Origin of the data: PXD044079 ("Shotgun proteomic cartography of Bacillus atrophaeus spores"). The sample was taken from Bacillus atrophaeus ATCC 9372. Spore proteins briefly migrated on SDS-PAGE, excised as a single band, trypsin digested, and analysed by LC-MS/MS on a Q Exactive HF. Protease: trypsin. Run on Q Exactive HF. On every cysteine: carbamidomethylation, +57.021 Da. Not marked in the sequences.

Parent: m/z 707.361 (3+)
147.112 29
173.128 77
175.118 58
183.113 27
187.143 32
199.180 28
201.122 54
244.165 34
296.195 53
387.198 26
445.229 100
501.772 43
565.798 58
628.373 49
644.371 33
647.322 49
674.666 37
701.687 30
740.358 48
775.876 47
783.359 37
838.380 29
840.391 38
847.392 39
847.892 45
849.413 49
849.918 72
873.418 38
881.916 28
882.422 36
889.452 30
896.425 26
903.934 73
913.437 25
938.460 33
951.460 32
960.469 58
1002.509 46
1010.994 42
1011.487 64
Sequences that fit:
1. VTLIEANQVLNGTTAHTTAK with a calcium ion in place of two protons (+37.947 Da); the site is not settled | about even, 40%
Precursor neutral mass: 2119.061 Da
Fragment ions:
147.112 29 y1
173.128 77 a2
175.118 58 ?
183.113 27 b2-H2O
187.143 32 ?
199.180 28 ?
201.122 54 b2
244.165 34 ?
296.195 53 b3-H2O
387.198 26 ?
445.229 100 ?
501.772 43 ?
565.798 58 ?
628.373 49 ?
644.371 33 ?
647.322 49 ?
674.666 37 ?
701.687 30 parent-NH3 3+
740.358 48 ?
775.876 47 ?
783.359 37 ?
838.380 29 y16-H2O 2+
840.391 38 ?
847.392 39 y16 2+
847.892 45 y16 2+ iso1
849.413 49 ?
849.918 72 ?
873.418 38 ?
881.916 28 ?
882.422 36 ?
889.452 30 ?
896.425 26 ?
903.934 73 y17 2+
913.437 25 ?
938.460 33 ?
951.460 32 ?
960.469 58 y18 2+
1002.509 46 ?
1010.994 42 y19 2+
1011.487 64 ?